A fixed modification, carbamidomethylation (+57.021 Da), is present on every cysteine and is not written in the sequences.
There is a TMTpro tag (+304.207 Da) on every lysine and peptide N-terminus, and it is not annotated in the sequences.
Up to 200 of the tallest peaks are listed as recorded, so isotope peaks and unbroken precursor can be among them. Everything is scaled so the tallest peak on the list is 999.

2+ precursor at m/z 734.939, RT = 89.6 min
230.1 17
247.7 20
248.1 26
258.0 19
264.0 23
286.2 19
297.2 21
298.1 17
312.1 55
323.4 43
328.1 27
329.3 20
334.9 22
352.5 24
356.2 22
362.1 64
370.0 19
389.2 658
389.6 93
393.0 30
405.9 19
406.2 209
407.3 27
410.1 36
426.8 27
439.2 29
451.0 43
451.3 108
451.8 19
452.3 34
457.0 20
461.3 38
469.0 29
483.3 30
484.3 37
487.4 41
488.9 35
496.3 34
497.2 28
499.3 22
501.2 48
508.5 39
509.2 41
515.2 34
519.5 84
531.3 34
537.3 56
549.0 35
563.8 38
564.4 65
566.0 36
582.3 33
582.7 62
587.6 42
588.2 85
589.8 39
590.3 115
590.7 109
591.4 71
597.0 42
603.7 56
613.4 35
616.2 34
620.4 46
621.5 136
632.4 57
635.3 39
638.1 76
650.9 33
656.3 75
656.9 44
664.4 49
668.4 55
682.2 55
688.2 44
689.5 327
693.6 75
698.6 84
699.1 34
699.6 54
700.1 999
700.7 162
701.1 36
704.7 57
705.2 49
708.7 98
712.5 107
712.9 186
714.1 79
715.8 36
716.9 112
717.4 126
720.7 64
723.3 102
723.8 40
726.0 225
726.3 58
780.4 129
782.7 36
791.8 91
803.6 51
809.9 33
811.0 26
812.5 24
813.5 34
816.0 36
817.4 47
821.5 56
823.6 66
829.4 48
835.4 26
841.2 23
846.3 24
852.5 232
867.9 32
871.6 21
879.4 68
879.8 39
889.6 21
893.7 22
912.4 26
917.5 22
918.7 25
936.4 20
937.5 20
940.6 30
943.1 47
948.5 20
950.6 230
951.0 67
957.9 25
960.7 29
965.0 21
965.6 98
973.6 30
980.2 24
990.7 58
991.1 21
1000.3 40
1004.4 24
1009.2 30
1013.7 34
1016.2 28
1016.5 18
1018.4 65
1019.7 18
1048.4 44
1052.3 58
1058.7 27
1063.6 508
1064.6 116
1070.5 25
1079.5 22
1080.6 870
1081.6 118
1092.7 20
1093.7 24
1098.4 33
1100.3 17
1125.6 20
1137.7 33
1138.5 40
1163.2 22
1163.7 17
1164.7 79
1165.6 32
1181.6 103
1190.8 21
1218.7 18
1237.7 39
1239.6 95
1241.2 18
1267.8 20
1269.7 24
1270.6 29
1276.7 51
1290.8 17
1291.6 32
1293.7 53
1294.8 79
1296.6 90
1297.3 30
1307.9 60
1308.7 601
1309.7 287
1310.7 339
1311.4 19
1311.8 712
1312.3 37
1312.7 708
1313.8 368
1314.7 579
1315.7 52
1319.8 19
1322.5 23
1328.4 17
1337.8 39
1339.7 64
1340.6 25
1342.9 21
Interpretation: TIAVYLDTLR (99%)
Mods: only the fixed ones; Elemental formula: C61[13C]7H114N14[15N]2O19; Calculated mass: 1467.8622 Da; Bonds covered: 9 of 9; Protein match: Helicase-like (KY5_6034, A0A291QHH6); Position in protein: 445-454; Protein's organism: Streptomyces formicae; Observed mass: 1467.863 Da
Fragment annotation: 389.2 y3, 406.2 b1, 407.3 b1 13C, 519.5 b2, 590.3 b3, 689.5 b4, 726.0 parent-H2O^2, 780.4 y6, 852.5 b5, 950.6 y8, 965.6 b6, 1063.6 y9, 1064.6 y9 13C, 1080.6 b7, 1081.6 b7 13C, 1181.6 b8, 1276.7 b9-H2O, 1294.8 b9

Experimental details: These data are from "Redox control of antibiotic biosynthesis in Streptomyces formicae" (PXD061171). Species of origin: Streptomyces formicae. Sample conditions: material: whole-cell biomass; medium: SFM agar; time: 5 days growth. The peptides result from digestion with trypsin. The peptide ions were fragmented by CID; the mass spectrometer was Orbitrap Eclipse. Fragments were measured at unit resolution, so match them within 0.5 m/z.